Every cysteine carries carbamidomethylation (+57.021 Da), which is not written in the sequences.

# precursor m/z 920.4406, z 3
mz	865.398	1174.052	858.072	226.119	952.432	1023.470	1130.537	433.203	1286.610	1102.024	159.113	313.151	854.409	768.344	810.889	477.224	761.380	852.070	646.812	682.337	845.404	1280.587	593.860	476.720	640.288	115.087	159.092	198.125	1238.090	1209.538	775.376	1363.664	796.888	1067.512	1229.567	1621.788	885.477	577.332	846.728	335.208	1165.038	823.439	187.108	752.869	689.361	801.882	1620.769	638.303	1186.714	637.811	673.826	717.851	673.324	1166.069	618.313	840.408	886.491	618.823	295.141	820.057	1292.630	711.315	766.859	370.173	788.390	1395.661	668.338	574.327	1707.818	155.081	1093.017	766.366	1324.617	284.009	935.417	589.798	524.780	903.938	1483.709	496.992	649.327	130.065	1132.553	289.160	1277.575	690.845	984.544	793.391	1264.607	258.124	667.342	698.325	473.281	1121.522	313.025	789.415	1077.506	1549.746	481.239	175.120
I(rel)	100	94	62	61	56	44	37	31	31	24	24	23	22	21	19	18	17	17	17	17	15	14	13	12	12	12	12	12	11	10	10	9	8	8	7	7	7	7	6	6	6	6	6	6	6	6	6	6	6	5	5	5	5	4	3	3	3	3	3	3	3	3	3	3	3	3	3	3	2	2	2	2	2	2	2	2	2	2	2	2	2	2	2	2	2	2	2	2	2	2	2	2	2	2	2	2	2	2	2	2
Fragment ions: 865.40 (y9); 1174.05 (y23^2+); 858.07 (y25^3+); 226.12 (int(PQ)); 952.43 (y10); 1023.47 (y11); 1130.54 (y22^2+); 433.20 (y9^2+); 1286.61 (y25^2+); 1102.02 (y21^2+); 159.11 (a2); 313.15 (int(PQS)); 768.34 (y8); 477.22 (y5); 1280.59 (y13); 476.72 (y10^2+); 640.29 (y6); 159.09 (imm. W); 198.13 (int(PQ-CO)); 1238.09 (y24^2+); 1209.54 (y12); 775.38 (b15^2+); 1229.57 (y24-NH3^2+); 1165.04 (y23-H2O^2+); 187.11 (b2); 295.14 (int(PQS-H2O)); 711.32 (y7); 766.86 (b15-NH3^2+); 370.17 (int(PQSG)); 155.08 (int(GP)); 1093.02 (y21-H2O^2+); 766.37 (b15-H2O^2+); 935.42 (y10-NH3); 903.94 (b17^2+); 1132.55 (b22-H2O^2+); 289.16 (y3); 258.12 (int(AW)); 1121.52 (y22-H2O^2+); 1549.75 (b15); 481.24 (b5-H2O); 175.12 (y1)
Ranked matches:
#1 SVPQSGPTVRPQEDAWASPGAYGMGGR via the M+1 peak	0.90
Modified residues: none; Chemical formula: C118H180N36O39S; Calculated mass: 2757.2929 Da; Protein: BAG family molecular chaperone regulator 4 (BAG4, O95429); Location: 228-254; Neutral mass: 2758.300 Da (M+1 peak); Order not shown by the fragments: S1-V2, P7-D14, G23-M24

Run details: This one is from Homo sapiens. Cleavage enzyme: trypsin. Method used for fragmentation: HCD.